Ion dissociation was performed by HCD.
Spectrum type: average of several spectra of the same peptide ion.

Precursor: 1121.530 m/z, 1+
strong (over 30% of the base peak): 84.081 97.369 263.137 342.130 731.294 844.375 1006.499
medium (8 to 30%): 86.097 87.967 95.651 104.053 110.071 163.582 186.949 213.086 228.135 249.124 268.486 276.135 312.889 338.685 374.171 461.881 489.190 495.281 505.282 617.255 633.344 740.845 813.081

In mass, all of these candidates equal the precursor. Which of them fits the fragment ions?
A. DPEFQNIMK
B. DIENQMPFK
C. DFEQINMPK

A, which is DPEFQNIMK.

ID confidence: near certain
Peak annotations: imm K-NH3 at 84.081 | imm L/I at 86.097 | imm M at 104.053 | b2 at 213.086 | int(NI) at 228.135 | int(FQ) at 276.135 | b3 at 342.130 | int(PEF) at 374.171 | b4 at 489.190 | y4 at 505.282 | b5 at 617.255 | y5 at 633.344 | b6 at 731.294 | b7 at 844.375 | y8 at 1006.499